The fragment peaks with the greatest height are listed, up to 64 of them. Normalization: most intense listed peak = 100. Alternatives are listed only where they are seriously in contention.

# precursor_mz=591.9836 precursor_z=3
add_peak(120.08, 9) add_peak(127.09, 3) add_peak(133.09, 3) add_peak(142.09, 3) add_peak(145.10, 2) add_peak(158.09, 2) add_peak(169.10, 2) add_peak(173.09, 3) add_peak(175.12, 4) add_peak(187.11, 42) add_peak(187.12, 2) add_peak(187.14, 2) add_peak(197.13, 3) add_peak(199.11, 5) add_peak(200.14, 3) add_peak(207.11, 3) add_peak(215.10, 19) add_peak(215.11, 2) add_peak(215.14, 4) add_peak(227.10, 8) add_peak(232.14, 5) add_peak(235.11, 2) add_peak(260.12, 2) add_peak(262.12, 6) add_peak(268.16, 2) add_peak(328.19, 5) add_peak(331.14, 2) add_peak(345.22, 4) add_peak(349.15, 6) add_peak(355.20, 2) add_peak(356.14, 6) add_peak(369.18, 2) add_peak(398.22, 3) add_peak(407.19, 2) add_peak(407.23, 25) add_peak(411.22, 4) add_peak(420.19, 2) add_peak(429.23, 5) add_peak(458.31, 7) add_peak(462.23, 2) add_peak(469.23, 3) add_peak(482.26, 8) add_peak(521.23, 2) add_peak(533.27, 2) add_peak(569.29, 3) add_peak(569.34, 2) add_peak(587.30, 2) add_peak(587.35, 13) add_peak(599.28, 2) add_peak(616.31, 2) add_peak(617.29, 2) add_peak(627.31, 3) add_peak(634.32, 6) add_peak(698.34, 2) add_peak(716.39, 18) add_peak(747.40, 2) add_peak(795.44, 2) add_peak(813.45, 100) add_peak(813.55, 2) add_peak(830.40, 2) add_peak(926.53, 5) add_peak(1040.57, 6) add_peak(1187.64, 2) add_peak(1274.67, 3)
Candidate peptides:
#1 DVLTASFNIPEELLGR, probability 0.99
Modified residues: none; Molecular formula: C79H128N20O26; Theoretical neutral mass: 1772.9309 Da; Explained intensity: 89%; Bond coverage: 14 of 15; Order not fixed by the main ion series: D1-V2
What each peak is:
175.12  y1
232.14  y2
345.22  y3
458.31  y4
587.35  y5
716.39  y6
813.45  y7
407.23  y7++
926.53  y8
1040.57  y9
1187.64  y10
1274.67  y11
215.10  b2
328.19  b3
429.23  b4
587.30  b6
158.09  y1-NH3
215.11  y2-NH3
569.34  y5-H2O
795.44  y7-H2O
398.22  y7-H2O++
411.22  b4-H2O
482.26  b5-H2O
569.29  b6-H2O
830.40  b8-H2O
187.11  a2
145.10  int TA-CO
173.09  int TA
187.14  int LT-CO
197.13  int LT-H2O
199.11  int PE-CO
207.11  int SF-CO
215.14  int LT
227.10  int PE
235.11  int SF
260.12  int TAS
262.12  int FN
331.14  int SFN-H2O
349.15  int SFN
356.14  int PEE
407.19  int TASF
420.19  int ASFN
462.23  int SFNI
469.23  int IPEE
120.08  immonium F

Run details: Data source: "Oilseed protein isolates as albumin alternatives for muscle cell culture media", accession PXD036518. Conditions of this sample: organism: Brassica napus; material: rapeseed protein isolate; extract: alkaline extraction, acid precipitation, soluble at pH 7.2, ultrafiltration 3 kDa. Digestion was done with trypsin. Mass spectrometer Orbitrap Exploris 480, fragmentation HCD.